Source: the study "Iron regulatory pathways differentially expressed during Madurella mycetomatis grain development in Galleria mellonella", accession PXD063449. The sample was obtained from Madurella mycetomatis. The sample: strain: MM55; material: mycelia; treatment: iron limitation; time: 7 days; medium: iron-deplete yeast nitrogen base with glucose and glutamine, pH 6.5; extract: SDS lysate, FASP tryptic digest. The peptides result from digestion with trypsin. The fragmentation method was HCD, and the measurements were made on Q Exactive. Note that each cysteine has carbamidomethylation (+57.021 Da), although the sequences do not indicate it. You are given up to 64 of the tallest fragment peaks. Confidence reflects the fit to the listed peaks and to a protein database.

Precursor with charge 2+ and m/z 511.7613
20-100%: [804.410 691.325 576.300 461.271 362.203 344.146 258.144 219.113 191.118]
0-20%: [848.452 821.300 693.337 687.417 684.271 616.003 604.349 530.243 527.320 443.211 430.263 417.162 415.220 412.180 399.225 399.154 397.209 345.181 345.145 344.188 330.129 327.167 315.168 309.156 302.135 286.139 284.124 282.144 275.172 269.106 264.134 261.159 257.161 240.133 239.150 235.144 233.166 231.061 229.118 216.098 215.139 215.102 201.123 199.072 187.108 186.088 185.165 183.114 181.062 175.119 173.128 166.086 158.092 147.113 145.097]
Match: AFLDDVSQK - 0.99
Formula: C45H71N11O16
Backbone bonds with an ion: 7 of 8
From protein: Fatty acid synthase subunit alpha (MMYC01_208575, A0A175W1B6)
Position in protein: 282-290
Protein's organism: Madurella mycetomatis
Ions assigned: 147.113 y_1, 187.108 int(VS), 191.118 a_2, 201.123 int(LD-CO), 215.102 int(DV), 216.098 int(SQ), 219.113 b_2, 229.118 int(LD), 231.061 int(DD), 233.166 int(FL-CO), 257.161 y_2-H2O, 258.144 y_2-NH3, 261.159 int(FL), 275.172 y_2, 284.124 int(DVS-H2O), 302.135 int(DVS), 315.168 int(VSQ), 330.129 int(DDV), 344.146 int(LDD), 345.181 y_3-NH3, 362.203 y_3, 417.162 int(DDVS), 443.211 int(LDDV), 461.271 y_4, 576.300 y_5, 691.325 y_6, 804.410 y_7